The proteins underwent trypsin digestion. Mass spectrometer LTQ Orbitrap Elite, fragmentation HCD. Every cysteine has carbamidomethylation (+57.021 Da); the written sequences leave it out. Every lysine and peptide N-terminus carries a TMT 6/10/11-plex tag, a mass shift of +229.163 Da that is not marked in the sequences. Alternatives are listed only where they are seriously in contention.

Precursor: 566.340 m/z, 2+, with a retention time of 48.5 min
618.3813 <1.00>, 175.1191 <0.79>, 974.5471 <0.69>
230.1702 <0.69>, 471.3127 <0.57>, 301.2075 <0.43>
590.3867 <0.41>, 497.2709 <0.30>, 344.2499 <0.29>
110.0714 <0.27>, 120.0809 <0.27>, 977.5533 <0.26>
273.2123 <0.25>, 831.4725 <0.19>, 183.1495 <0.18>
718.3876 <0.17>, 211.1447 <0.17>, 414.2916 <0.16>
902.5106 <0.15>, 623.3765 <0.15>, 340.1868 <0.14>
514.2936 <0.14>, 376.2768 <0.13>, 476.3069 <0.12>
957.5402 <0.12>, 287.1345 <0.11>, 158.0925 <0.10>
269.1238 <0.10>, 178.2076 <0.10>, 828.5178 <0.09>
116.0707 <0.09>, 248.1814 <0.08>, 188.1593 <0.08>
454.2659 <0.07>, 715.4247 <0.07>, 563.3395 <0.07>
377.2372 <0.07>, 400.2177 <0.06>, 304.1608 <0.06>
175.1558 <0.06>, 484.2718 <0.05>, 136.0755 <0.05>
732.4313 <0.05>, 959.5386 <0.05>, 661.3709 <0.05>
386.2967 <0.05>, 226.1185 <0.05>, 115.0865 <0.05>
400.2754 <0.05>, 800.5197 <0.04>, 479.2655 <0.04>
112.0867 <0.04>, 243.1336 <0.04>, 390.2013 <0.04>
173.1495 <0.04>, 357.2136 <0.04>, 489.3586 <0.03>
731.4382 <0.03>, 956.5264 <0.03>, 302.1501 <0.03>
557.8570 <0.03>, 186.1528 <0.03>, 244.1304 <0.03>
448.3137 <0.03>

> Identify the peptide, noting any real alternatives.
ALGFPLER, probability 99%

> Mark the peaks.
112.09 immonium R-NH3, 120.08 immonium F, 158.09 y1-NH3, 175.12 y1, 183.15 int(PL-CO), 211.14 int(PL), 230.17 whole tag, 243.13 int(LE), 273.21 a1, 287.13 y2-NH3, 301.21 b1, 302.15 int(GFP), 304.16 y2, 340.19 int(PLE), 386.30 a2, 400.22 y3-NH3, 414.29 b2, 471.31 b3, 497.27 y4-NH3, 514.29 y4, 590.39 a4, 618.38 b4, 661.37 y5, 718.39 y6, 800.52 a6, 828.52 b6, 831.47 y7